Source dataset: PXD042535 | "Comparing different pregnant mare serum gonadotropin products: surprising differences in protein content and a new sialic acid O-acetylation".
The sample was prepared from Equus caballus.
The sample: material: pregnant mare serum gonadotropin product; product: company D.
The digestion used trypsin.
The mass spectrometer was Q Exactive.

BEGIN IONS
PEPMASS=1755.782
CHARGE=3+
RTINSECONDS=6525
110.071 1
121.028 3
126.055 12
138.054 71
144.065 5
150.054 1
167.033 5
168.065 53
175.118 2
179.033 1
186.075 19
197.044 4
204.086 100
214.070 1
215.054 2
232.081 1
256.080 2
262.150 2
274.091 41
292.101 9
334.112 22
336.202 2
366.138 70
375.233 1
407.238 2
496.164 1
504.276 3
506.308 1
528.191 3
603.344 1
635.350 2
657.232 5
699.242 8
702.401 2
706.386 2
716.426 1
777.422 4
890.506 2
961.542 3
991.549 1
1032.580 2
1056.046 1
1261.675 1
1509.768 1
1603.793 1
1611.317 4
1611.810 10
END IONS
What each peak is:
204.086: HexNAc oxonium
138.054: HexNAc fragment oxonium
366.138: HexHexNAc oxonium
168.065: HexNAc-2H2O oxonium
274.091: NeuAc-H2O oxonium
186.075: HexNAc-H2O oxonium
1611.810: Y1²⁺+i
292.101: NeuAc oxonium
144.065: HexNAc fragment oxonium
657.232: HexHexNAcNeuAc oxonium
1611.317: Y1²⁺
777.422: b_8
961.542: b_10
528.191: Hex2HexNAc oxonium
504.276: y_4
890.506: b_9
262.150: y_2
407.238: b_4
1032.580: b_11
336.202: b_3
706.386: b_7
635.350: b_6
175.118: y_1
1509.768: Y0²⁺
375.233: y_3
110.071: immonium H
716.426: y_6
991.549: y_8
506.308: b_5
603.344: y_5
Match: VVHAVEAALAAFNAQNN[Glycan:HexNAc5Hex4NeuAc2]GSYFQLVEISR via the M+1 peak (90%)
Modifications: an N-glycan of composition HexNAc5Hex4NeuAc2 on N17
Calculated monoisotopic mass: 5263.3349 Da
Explained intensity: 86%
Cleavages seen: 16 of 27
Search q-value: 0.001
Precursor neutral mass: 5264.324 Da (M+1 peak)
Order not fixed by the main ion series: V1-H3, F12-Y20, F21-Q22